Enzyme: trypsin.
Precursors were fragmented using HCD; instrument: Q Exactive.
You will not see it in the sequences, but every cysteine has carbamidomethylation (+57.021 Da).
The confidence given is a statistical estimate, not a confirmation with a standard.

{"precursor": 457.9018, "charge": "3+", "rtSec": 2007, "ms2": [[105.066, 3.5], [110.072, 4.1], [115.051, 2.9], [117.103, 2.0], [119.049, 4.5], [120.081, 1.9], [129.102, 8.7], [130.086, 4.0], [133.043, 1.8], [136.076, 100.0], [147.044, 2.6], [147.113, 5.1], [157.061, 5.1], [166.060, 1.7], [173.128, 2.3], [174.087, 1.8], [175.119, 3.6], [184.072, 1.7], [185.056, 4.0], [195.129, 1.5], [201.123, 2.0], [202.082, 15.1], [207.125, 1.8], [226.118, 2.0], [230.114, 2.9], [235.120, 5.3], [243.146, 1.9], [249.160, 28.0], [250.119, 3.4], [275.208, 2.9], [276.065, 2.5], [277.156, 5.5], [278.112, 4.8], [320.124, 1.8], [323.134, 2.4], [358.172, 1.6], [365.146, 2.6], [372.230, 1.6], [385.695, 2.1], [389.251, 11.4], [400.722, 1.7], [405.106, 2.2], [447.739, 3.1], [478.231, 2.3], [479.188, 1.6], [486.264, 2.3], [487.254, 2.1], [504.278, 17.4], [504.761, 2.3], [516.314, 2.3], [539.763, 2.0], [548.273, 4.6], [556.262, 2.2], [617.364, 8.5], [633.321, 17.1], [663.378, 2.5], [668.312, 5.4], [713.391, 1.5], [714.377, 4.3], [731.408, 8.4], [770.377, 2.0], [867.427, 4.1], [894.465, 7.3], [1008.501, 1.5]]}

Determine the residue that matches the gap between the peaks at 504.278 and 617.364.
The interval measures 113.086 and matches leucine or isoleucine (L/I), residue mass 113.084.

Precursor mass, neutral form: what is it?
1370.684 Da. Working: subtract the proton mass 1.00728 from the m/z, then multiply by 3.

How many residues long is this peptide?
Length: 11 residues.

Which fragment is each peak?
y1-18 = 129.10, y1-17 = 130.09, imm. Y = 136.08, y1 = 147.11, internal LS-28 = 173.13, internal SN-28 = 174.09, internal SN-18 = 184.07, y3^2 = 195.13, internal LS = 201.12, internal SN = 202.08, internal NK = 243.15, a2 = 249.16, internal NY-28 = 250.12, y2 = 275.21, b2 = 277.16, internal NY = 278.11, internal N[+0.9840]NK = 358.17, internal SNY = 365.15, y3-17 = 372.23, y3 = 389.25, y7^2 = 447.74, b4 = 478.23, internal SNYN = 479.19, y4-18 = 486.26, y4-17 = 487.25, y4 = 504.28, y8^2 = 504.76, y9-17^2 = 539.76, y9^2 = 548.27, y5 = 617.36, y6-17 = 714.38, y6 = 731.41, y7 = 894.47, y8 = 1008.50

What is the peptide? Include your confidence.
YLSNYNLN[+0.9840]NKK [0.99]

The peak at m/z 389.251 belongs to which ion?
The peak at m/z 389.251 is the ion y3, which here means the last 3 residues (NKK), charge 1+.

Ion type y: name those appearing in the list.
y1, y2, y3, y4, y5, y6, y7, y8 and y9.